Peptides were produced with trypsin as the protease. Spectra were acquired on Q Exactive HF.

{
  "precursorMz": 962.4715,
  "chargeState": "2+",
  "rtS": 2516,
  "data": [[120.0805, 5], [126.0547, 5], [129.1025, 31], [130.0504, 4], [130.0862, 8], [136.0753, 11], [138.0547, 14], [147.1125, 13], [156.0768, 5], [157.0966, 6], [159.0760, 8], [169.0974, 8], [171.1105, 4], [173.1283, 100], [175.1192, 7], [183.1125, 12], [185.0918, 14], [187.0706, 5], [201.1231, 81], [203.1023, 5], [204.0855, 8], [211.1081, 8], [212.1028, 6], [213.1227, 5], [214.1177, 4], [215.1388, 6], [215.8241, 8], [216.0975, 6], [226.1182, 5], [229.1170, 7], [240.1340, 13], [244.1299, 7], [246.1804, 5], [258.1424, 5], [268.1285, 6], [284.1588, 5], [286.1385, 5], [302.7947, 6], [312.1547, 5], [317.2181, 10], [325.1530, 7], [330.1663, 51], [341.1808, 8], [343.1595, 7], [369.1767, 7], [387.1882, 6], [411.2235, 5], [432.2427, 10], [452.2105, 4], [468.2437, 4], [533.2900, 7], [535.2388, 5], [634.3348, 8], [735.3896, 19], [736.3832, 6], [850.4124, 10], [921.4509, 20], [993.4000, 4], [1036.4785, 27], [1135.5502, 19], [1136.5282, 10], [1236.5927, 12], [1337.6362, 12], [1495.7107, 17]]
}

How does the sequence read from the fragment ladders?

Converting the precursor at m/z 962.4715 (2+) to neutral mass gives 1922.928 Da.

y-ion ladder, read starting at the C-terminus, from H2O plus a proton (19.018):
y1 147.1125: +128.0947 = K
y2 246.1804: +99.0679 = V
y3 317.2181: +71.0377 = A
y4 432.2427: +115.0246 = D
y5 533.2900: +101.0473 = T
y6 634.3348: +101.0448 = T
y7 735.3896: +101.0548 = T
y8 850.4124: +115.0228 = D
y9 921.4509: +71.0385 = A
y10 1036.4785: +115.0276 = D
y11 1135.5502: +99.0717 = V
y12 1236.5927: +101.0425 = T
y13 1337.6362: +101.0435 = T
y15 1495.7107: +158.0745 = maybe A + S, or G + T; order not shown
Whole peptide (MH+) minus the last y ion: 428.23 = a gap (residues unknown)

Starting from a proton (1.007), the b series reads from the N-terminus:
b2 201.1231: +200.1158 = maybe L/I + S, or T + V; order not shown
b3 330.1663: +129.0432 = E

Joining the ladders at b 330.1663 and y 1495.7107: 99.07 = V

Reading, N- to C-terminus: [200.1158 Da]EV[158.0745 Da]TTVDADTTTDAVK (unresolved stretches are given as masses).

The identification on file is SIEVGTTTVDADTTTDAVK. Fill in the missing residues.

SI accounts for the 200.1158 gap (calc. 200.116).
GT accounts for the 158.0745 gap (calc. 158.069).
Total: 1922.932 Da calculated, 1922.928 Da from the precursor.

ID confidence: 0.99
What each peak is: 129.1025 is y1-H2O | 130.0862 is y1-NH3 | 147.1125 is y1 | 157.0966 is internal VG | 159.0760 is internal GT | 171.1105 is internal AV | 173.1283 is a2 | 183.1125 is b2-H2O | 185.0918 is internal TT-H2O | 187.0706 is internal DA | 201.1231 is b2 | 203.1023 is internal TT | 211.1081 is internal EV-H2O | 229.1170 is internal EV | 240.1340 is internal VGT-H2O | 246.1804 is y2 | 258.1424 is internal VGT | 268.1285 is internal EVG-H2O | 286.1385 is internal EVG | 312.1547 is b3-H2O | 317.2181 is y3 | 330.1663 is b3 | 387.1882 is internal EVGT | 411.2235 is b4-H2O | 432.2427 is y4 | 468.2437 is b5-H2O | 533.2900 is y5 | 634.3348 is y6 | 735.3896 is y7 | 850.4124 is y8 | 921.4509 is y9 | 1036.4785 is y10 | 1135.5502 is y11 | 1236.5927 is y12 | 1337.6362 is y13 | 1495.7107 is y15